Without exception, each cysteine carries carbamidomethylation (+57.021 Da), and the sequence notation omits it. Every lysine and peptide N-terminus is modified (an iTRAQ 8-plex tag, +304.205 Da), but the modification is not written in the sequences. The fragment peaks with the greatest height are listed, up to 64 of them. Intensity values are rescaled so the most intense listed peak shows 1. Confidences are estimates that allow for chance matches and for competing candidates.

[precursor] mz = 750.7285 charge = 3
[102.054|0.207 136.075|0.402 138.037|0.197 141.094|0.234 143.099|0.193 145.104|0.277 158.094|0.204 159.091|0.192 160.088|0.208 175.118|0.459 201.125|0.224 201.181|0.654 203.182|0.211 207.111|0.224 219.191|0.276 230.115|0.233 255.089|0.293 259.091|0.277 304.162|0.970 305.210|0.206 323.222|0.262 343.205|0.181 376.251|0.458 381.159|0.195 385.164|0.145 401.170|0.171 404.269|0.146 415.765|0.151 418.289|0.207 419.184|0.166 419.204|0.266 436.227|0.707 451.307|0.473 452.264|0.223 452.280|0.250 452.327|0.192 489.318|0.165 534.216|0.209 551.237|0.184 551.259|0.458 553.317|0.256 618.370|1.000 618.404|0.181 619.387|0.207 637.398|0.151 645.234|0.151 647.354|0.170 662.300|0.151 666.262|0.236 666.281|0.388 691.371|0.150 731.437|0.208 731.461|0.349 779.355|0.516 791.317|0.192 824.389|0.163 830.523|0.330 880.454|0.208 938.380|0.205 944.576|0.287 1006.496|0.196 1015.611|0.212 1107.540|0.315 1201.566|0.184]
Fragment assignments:
m/z 175.118: y1+
m/z 436.227: y4+
m/z 551.259: y5+
m/z 666.281: y6+
m/z 779.355: y7+
m/z 1006.496: y9+
m/z 1107.540: y10+
m/z 376.251: b1+
m/z 618.370: b3+
m/z 731.461: b4+
m/z 830.523: b5+
m/z 944.576: b6+
m/z 1015.611: b7+
m/z 158.094: y1-NH3+
m/z 419.204: y4-NH3+
m/z 230.115: internal GAT
m/z 102.054: imm. E
m/z 305.210: tag ion
Rank 1: ALELVNAGATNLIN(deam)DGGFR
Estimated confidence: very high, 99%
Not ruled out: n/a
Calculated mass: 2249.1959 Da
Precursor mass error: -14.3 ppm
Explained intensity: 38%
Precursor neutral mass: 2249.164 Da
Order not shown by the fragments: L2-E3, G8-A9, N11-L12, G16-F18

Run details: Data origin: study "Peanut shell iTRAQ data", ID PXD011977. Sample from Arachis hypogaea. The sample: run type: fraction series; material: shell; extract: high-pH reversed-phase peptide fraction; itraq channels: mixed treatment conditions. The protease here was trypsin. The peptides were measured on TripleTOF 5600.